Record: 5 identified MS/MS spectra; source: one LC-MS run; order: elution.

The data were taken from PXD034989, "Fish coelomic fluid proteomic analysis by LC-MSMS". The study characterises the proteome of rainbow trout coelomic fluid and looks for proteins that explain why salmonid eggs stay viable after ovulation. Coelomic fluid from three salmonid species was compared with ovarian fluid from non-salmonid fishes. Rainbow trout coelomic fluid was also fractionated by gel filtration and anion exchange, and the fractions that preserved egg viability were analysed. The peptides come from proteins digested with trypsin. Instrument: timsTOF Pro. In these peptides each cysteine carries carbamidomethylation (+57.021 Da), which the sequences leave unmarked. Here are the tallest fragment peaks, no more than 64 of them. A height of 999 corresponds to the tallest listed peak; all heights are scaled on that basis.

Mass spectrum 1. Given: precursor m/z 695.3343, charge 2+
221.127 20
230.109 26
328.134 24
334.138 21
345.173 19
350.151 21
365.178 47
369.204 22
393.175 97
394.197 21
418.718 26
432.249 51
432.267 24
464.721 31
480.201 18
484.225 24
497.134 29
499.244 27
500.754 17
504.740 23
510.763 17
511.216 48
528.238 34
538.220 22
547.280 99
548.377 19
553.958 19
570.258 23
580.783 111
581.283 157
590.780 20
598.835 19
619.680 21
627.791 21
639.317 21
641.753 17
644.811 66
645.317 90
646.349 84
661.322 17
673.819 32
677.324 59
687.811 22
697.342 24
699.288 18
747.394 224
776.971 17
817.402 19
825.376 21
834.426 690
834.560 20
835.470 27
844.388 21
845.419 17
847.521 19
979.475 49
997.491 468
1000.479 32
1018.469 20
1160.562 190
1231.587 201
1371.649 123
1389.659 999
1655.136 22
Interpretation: TGAYYSTVDKER
Conf.: 99%
Share of listed intensity explained: 77%
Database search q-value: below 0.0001
Fragment annotation: precursor = 1389.659, y7 = 834.426, y8 = 997.491, y6 = 747.394, y10 = 1231.587, y9 = 1160.562, y9^2 iso1 = 581.283, y9^2 = 580.783, y4 = 547.280, b4 = 393.175, y11^2 iso1 = 645.317, y5 = 646.349, y11^2 = 644.811, y3 = 432.249, y8-H2O = 979.475, a4 = 365.178, y8^2 = 499.244, b3 = 230.109, b5-H2O = 538.220, b8-H2O = 825.376, y7-NH3 = 817.402

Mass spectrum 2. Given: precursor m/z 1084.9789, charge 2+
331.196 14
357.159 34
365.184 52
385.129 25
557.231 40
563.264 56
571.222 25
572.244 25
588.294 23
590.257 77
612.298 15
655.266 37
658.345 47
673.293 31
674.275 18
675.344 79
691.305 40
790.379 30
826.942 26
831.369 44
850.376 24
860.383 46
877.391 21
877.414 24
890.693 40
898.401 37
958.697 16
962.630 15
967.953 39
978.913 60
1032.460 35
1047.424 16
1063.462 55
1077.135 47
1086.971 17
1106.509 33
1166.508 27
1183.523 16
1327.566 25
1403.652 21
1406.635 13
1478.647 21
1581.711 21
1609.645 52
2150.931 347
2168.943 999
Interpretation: ITCTNTGEWTQSDLACSPK
Conf.: 90%
Share of listed intensity explained: 54%
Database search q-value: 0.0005
Fragment annotation: precursor = 2168.943, y6 = 675.344, b5 = 590.257, b9 = 1063.462, y8-NH3 = 860.383, b6 = 691.305, b3-H2O = 357.159, y10 = 1106.509, b6-H2O = 673.293, y7 = 790.379, b5-H2O = 572.244, y8 = 877.414, y13 = 1478.647, b6-NH3 = 674.275, y3 = 331.196

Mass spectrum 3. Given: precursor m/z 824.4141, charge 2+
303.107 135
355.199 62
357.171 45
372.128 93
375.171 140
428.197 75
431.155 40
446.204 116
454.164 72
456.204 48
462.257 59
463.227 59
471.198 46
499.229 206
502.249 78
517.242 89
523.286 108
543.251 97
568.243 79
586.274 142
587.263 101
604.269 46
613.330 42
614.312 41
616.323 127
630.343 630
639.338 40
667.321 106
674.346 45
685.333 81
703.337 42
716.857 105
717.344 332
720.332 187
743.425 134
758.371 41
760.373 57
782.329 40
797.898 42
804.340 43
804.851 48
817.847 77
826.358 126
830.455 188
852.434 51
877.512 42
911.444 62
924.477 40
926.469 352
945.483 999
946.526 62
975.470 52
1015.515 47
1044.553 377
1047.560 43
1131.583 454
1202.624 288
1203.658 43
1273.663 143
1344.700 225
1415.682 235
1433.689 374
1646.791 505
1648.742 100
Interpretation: TLCAASVNGLQASIDK
Conf.: 90%
Share of listed intensity explained: 47%
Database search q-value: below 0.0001
Fragment annotation: y9 = 945.483, y11 = 1131.583, y10 = 1044.553, y14 = 1433.689, y14^2 = 717.344, y12 = 1202.624, y14-H2O = 1415.682, b5-H2O = 499.229, y13 = 1273.663, b3 = 375.171, CAA internal = 303.107, b4 = 446.204, b5 = 517.242, b7-H2O = 685.333, b4-H2O = 428.197, y4 = 462.257, b6 = 604.269, b7 = 703.337

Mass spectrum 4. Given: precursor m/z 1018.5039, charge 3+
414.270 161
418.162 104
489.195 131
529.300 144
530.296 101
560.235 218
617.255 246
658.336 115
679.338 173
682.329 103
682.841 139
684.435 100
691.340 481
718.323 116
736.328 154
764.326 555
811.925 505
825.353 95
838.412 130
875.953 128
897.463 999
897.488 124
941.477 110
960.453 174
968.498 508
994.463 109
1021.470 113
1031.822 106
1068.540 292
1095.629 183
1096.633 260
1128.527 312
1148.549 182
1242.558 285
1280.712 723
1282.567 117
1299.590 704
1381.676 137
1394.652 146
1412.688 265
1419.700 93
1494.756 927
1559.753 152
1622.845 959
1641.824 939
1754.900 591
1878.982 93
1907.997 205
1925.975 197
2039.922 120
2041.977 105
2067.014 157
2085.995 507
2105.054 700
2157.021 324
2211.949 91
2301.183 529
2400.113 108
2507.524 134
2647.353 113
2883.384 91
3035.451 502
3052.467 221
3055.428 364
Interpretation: DIFGTGHLINPSELFLGNCAPAAEDPVAK
Conf.: 90%
Share of listed intensity explained: 48%
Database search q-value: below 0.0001
Fragment annotation: y9 = 897.463, b15 = 1641.824, b14 = 1494.756, y13 = 1299.590, b16 = 1754.900, y10 = 968.498, b19 = 2085.995, b13^2 = 691.340, b20 = 2157.021, y11 = 1128.527, b10 = 1068.540, y12 = 1242.558, y14 = 1412.688, b18 = 1925.975, b11-NH3 = 1148.549, y4 = 414.270, y15 = 1559.753, y14-H2O = 1394.652, y5 = 529.300, b13 = 1381.676, y13-NH3 = 1282.567, y6 = 658.336, b13-H2O^2 = 682.329

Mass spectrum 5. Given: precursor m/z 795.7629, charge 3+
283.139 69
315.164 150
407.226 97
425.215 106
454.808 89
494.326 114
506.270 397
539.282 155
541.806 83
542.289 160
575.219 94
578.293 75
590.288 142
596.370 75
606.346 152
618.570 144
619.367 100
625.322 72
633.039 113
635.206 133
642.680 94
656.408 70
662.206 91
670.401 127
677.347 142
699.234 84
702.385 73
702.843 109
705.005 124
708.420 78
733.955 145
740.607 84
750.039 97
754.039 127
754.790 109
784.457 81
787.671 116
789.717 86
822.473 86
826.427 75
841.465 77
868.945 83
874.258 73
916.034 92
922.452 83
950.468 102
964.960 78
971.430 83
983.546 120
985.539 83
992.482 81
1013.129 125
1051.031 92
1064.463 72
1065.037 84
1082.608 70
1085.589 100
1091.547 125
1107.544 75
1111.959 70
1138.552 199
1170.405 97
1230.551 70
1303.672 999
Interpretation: SAGQVLISLNVPITQNMLPSFR
Conf.: 90%
Share of listed intensity explained: 28%
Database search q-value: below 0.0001
Fragment annotation: y11 = 1303.672, y4 = 506.270, b6-NH3 = 539.282, SLN internal = 315.164, b10 = 983.546, b5-H2O = 425.215, y19^2 = 1085.589, y8 = 992.482, b11 = 1082.608